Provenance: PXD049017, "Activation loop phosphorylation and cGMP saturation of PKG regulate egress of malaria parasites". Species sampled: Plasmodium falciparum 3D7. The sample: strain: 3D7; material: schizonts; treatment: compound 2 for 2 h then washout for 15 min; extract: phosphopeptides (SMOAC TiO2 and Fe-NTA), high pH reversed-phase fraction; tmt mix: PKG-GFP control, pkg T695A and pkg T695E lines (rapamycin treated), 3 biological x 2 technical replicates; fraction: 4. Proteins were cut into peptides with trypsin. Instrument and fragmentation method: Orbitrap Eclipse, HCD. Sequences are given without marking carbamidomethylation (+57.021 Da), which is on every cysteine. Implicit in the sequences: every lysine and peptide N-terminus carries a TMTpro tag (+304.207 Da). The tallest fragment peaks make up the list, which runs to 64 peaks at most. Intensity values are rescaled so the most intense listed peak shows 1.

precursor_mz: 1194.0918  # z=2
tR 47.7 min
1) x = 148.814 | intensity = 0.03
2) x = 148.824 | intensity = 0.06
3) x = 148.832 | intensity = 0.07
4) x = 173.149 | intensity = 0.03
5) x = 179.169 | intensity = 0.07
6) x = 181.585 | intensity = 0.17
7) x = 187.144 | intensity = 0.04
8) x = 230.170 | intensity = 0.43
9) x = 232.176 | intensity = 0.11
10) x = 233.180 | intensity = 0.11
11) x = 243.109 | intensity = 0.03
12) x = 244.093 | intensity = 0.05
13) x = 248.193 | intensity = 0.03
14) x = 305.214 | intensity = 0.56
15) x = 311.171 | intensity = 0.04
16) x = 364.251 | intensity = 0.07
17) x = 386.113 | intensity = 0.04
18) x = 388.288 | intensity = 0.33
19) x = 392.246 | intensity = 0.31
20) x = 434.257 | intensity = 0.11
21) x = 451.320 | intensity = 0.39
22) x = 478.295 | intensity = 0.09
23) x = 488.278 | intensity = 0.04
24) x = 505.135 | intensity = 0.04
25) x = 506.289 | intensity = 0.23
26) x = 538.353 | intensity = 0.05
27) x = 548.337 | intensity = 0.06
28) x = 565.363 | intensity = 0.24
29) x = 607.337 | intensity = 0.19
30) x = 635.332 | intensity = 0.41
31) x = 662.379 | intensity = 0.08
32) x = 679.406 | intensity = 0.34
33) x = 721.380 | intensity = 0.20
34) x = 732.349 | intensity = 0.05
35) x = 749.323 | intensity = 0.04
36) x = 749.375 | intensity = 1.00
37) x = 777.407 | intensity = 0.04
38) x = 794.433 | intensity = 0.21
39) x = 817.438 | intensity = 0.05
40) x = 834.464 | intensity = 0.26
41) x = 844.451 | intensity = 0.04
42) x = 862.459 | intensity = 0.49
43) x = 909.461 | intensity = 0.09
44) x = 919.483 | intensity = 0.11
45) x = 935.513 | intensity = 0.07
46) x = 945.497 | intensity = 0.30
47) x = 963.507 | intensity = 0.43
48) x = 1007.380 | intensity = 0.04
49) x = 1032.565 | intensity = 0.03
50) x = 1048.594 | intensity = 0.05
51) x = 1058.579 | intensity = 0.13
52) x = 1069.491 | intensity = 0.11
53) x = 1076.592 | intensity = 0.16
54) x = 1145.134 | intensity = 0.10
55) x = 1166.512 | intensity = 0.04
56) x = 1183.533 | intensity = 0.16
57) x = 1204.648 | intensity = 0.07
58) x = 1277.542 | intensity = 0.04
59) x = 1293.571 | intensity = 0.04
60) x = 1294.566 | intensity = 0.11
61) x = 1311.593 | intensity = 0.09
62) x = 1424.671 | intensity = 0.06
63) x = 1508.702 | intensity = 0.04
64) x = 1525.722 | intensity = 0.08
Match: SNENITIQNCDDNNK, 99%
Modifications: only the fixed ones; Chemical formula: C84[13C]14H161N25[15N]4O37S; Theoretical neutral mass: 2386.1680 Da; Precursor mass error: +0.4 ppm; Share of listed intensity explained: 78%; Bonds covered: 14 of 14; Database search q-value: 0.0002; Observed mass: 2386.169 Da; Order not fixed by the main ion series: none
Fragment matches: 451.32 is y1+, 565.36 is y2+, 679.41 is y3+, 794.43 is y4+, 909.46 is y5+, 1069.49 is y6+, 1183.53 is y7+, 1311.59 is y8+, 1424.67 is y9+, 1525.72 is y10+, 392.25 is b1+, 506.29 is b2+, 635.33 is b3+, 749.38 is b4+, 862.46 is b5+, 963.51 is b6+, 1076.59 is b7+, 1204.65 is b8+, 548.34 is y2-NH3+, 662.38 is y3-NH3+, 777.41 is y4-NH3+, 1166.51 is y7-NH3+, 1293.57 is y8-H2O+, 1294.57 is y8-NH3+, 1508.70 is y10-NH3+, 488.28 is b2-H2O+, 732.35 is b4-NH3+, 844.45 is b5-H2O+, 945.50 is b6-H2O+, 1058.58 is b7-H2O+, 364.25 is a1+, 478.30 is a2+, 607.34 is a3+, 721.38 is a4+, 834.46 is a5+, 935.51 is a6+, 1048.59 is a7+, 243.11 is int(QN), 244.09 is int(NE), 505.14 is int(NCDD), 305.21 is whole tag